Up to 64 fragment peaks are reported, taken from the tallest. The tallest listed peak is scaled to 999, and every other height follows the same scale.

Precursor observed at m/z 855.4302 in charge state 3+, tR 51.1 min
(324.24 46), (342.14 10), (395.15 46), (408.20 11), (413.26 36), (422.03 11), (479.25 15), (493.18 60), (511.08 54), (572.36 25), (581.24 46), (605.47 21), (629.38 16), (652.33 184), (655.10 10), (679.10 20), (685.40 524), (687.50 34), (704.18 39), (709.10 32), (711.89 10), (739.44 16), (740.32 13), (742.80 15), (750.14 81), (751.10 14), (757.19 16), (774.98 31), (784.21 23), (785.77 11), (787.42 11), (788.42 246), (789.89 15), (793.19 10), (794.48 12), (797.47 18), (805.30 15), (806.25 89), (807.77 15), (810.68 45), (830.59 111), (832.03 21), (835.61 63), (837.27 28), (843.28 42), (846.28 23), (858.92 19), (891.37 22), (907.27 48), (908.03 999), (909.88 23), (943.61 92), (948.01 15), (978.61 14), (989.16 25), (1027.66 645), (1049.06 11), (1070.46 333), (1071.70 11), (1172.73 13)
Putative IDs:
1. (ac)-S(ph)ETAPAAPAAPAPAEK(tmt)T(ph)PVK(tmt) (prob. 0.80)
2. (ac)-SET(ph)APAAPAAPAPAEK(tmt)T(ph)PVK(tmt) (prob. 0.15)
Species: Homo sapiens
Peak annotations, assuming the first: 413.26 -> b4-H3PO4, 493.18 -> b4-H2O, 511.08 -> b4, 572.36 -> y3, 581.24 -> b6-H3PO4, 652.33 -> b7-H3PO4, 685.40 -> y16³⁺, 750.14 -> b7, 751.10 -> b7 M+1, 774.98 -> y11-H3PO4²⁺, 788.42 -> y10²⁺, 810.68 -> y12-H3PO4²⁺, 891.37 -> b10-H3PO4, 908.03 -> y13²⁺, 943.61 -> y14²⁺, 1027.66 -> y16²⁺

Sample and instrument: The analysed material came from Homo sapiens. Recorded for this sample: strain: HEK293T; material: cells; extract: phosphopeptide enrichment (Fe-NTA); fraction: 4. The digesting enzyme was trypsin. Fragment spectra were generated by CID and measured on Orbitrap Fusion Lumos. Fragment masses are of low resolution, good to about 0.5 m/z.